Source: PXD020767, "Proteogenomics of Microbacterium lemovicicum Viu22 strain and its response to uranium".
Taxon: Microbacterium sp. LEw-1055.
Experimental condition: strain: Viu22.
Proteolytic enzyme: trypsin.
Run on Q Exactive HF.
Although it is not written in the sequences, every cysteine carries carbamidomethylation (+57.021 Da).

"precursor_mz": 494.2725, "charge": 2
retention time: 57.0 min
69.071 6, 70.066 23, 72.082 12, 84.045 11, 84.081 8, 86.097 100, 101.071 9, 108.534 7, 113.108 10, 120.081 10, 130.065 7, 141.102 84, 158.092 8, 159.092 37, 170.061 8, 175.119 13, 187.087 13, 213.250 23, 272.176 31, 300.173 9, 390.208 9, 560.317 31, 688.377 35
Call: IWQGLTGGR (0.99)
Modified residues: none; Chemical formula: C44H70N14O12; Mass error: +0.7 ppm; Bond coverage: 4 of 8
Interpreted peaks:
ion	m/z
y1	175.119
y4	390.208
y6	560.317
y7	688.377
b2	300.173
y1-NH3	158.092
a2	272.176
immonium Q-NH3	84.045
immonium L/I	86.097
immonium Q	101.071
immonium W	159.092